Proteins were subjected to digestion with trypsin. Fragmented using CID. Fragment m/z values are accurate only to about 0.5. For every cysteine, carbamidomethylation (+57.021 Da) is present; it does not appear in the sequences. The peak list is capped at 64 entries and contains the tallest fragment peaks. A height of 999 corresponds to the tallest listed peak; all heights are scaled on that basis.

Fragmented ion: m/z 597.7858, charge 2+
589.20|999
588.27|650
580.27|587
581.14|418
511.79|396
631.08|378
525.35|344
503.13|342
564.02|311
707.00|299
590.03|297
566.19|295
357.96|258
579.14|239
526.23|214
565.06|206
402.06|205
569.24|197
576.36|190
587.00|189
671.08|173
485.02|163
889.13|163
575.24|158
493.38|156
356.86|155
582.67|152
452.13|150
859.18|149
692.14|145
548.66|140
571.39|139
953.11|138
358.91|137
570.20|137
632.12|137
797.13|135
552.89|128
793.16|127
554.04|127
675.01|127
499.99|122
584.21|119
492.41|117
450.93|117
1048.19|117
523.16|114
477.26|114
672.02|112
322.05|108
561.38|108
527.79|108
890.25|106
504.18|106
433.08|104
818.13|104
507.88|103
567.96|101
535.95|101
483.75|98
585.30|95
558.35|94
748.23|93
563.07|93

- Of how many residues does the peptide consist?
  11 residues in total.

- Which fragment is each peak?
  y4 = 402.06; y5 +T = 503.13; y6 +Q = 631.08; y8 +DI = 859.18; y9++ +Y = 511.79; y10++ +D = 569.24; b4 = 450.93; b5 +I = 564.02; b6 +Q = 692.14; b7 +T = 793.16; b10 +GPT = 1048.19; b4-H2O = 433.08; y5 iso1 = 504.18; y6 iso1 = 632.12

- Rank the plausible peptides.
    GDYDIQTGPTK: 99%

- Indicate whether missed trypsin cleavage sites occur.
  None were missed.

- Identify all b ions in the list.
  b4, b5, b6, b7 and b10.

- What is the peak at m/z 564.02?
  Ion b5 is the peak at m/z 564.02: the first 5 residues (GDYDI), charge 1+.